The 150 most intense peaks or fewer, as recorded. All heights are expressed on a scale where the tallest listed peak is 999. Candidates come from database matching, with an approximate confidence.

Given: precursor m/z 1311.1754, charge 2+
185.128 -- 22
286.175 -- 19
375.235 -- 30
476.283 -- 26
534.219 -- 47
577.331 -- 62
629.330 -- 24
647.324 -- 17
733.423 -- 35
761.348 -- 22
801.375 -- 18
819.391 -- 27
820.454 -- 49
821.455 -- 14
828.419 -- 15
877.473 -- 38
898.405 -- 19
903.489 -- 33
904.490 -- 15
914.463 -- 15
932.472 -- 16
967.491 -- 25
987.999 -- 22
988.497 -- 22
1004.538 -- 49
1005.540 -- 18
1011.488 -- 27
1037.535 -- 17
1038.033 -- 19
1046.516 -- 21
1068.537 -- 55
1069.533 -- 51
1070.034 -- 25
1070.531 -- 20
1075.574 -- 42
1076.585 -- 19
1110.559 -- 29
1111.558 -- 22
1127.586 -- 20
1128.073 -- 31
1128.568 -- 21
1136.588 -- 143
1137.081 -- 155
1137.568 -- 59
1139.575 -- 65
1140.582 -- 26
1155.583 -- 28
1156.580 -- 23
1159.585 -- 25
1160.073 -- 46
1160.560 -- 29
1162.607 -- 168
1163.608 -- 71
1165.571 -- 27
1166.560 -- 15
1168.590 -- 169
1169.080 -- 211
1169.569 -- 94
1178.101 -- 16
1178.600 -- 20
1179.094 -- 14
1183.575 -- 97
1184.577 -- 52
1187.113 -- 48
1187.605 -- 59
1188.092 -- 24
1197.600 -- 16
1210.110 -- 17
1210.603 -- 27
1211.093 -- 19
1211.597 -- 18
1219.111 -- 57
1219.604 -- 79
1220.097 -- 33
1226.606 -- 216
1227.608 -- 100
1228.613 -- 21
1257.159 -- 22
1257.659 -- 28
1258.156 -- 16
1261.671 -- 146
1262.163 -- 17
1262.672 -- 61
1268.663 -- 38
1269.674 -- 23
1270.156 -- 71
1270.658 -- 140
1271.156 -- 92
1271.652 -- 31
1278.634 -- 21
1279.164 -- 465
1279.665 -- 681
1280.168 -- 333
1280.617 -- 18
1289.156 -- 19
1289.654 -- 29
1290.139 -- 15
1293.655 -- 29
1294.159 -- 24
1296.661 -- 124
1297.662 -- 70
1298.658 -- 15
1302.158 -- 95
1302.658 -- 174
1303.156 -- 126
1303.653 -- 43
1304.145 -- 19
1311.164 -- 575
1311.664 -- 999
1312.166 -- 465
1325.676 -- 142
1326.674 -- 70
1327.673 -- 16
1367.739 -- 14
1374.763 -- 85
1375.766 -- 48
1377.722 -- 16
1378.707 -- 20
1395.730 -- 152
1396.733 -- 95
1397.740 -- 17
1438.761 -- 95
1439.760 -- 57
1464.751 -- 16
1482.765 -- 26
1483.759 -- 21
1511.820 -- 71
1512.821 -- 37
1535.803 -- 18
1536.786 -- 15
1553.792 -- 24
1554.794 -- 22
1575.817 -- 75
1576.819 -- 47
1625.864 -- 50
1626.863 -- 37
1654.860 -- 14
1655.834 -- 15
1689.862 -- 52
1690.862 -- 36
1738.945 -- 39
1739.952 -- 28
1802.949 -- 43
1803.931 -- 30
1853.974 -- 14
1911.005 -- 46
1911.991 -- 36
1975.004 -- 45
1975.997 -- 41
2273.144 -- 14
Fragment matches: 375.235 = y3 +SLR; 476.283 = y4 +T; 577.331 = y5 +T; 733.423 = y7 +GV; 820.454 = y8 +S; 967.491 = y9 +M[Oxidation]; 1068.537 = y10 +T; 1139.575 = y11 +A; 1226.606 = y12 +S; 1325.676 = y13 +V; 1438.761 = y14 +L; 1575.817 = y15 +H; 1689.862 = y16 +N; 1802.949 = y17 +L; 1975.004 = y19 +GD; 987.999 = y19²⁺; 1168.590 = y22²⁺ +PTY; 1219.111 = y23²⁺ +T; 185.128 = b2 +LA; 286.175 = b3 +T; 819.391 = b8; 932.472 = b9 +L; 1046.516 = b10 +N; 1183.575 = b11 +H; 1296.661 = b12 +L; 1395.730 = b13 +V; 1482.765 = b14 +S; 1553.792 = b15 +A; 1654.860 = b16 +T; 903.489 = y9-CH4SO; 1004.538 = y10-CH4SO; 1075.574 = y11-CH4SO; 1162.607 = y12-CH4SO; 1261.671 = y13-CH4SO; 1374.763 = y14-CH4SO; 1511.820 = y15-CH4SO; 1625.864 = y16-CH4SO; 1738.945 = y17-CH4SO; 1853.974 = y18-CH4SO; 1911.005 = y19-CH4SO; 1136.588 = y22-CH4SO²⁺; 1159.585 = y22-H2O²⁺; 1160.073 = y22-NH3²⁺; 1187.113 = y23-CH4SO²⁺; 1210.110 = y23-H2O²⁺; 629.330 = b6-H2O; 801.375 = b8-H2O; 914.463 = b9-H2O; 1165.571 = b11-H2O; 1166.560 = b11-NH3; 1377.722 = b13-H2O; 1378.707 = b13-NH3; 1464.751 = b14-H2O; 1536.786 = b15-NH3; 1155.583 = a11; 1268.663 = a12; 1367.739 = a13; 1279.164 = p-CH4SO²⁺; 1302.158 = p-H2O²⁺; 1302.658 = p-NH3²⁺; 1311.164 = p²⁺; 534.219 = int PTYGD; 821.455 = y8 iso1; 904.490 = y9-CH4SO iso1; 988.497 = y19²⁺ iso1; 1005.540 = y10-CH4SO iso1; 1069.533 = y10 iso1; 1070.531 = y10 iso2; 1076.585 = y11-CH4SO iso1; 1137.081 = y22-CH4SO²⁺ iso1; 1140.582 = y11 iso1; 1156.580 = a11 iso1; 1163.608 = y12-CH4SO iso1; 1184.577 = b11 iso1; 1187.605 = y23-CH4SO²⁺ iso1; 1210.603 = y23-H2O²⁺ iso1; 1219.604 = y23²⁺ iso1; 1220.097 = y23²⁺ iso2; 1227.608 = y12 iso1; 1228.613 = y12 iso2; 1262.672 = y13-CH4SO iso1; 1269.674 = a12 iso1; 1279.665 = p-CH4SO²⁺ iso1; 1280.168 = p-CH4SO²⁺ iso2; 1297.662 = b12 iso1; 1298.658 = b12 iso2; 1303.156 = p-NH3²⁺ iso1; 1303.653 = p-NH3²⁺ iso2; 1304.145 = p-NH3²⁺ iso3; 1311.664 = p²⁺ iso1; 1312.166 = p²⁺ iso2; 1326.674 = y13 iso1; 1327.673 = y13 iso2; 1375.766 = y14-CH4SO iso1; 1396.733 = b13 iso1; 1397.740 = b13 iso2; 1439.760 = y14 iso1; 1483.759 = b14 iso1; 1512.821 = y15-CH4SO iso1; 1554.794 = b15 iso1; 1576.819 = y15 iso1; 1626.863 = y16-CH4SO iso1; 1690.862 = y16 iso1; 1739.952 = y17-CH4SO iso1; 1975.997 = y19 iso1
Call: LATPTYGDLNHLVSATM[Oxidation]SGVTTSLR
Conf.: near certain
Modified residues: oxidation on M17
Calculated mass: 2620.3167 Da
Matched intensity: 85%
Backbone bonds with an ion: 17 of 24
Protein's organism: Homo sapiens
Measured neutral mass: 2620.336 Da
Order not fixed by the main ion series: L1-A2, P4-Y6, G7-D8, G19-V20, S23-R25

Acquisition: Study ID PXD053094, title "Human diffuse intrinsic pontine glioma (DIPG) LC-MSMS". The origin of the sample is Homo sapiens. The sample: material: anti-Flag immunoprecipitate from whole-cell lysate; extract: Flag affinity pull-down, SDS-PAGE gel bands. The peptides result from digestion with trypsin. Instrument: Q Exactive HF; fragmentation: HCD.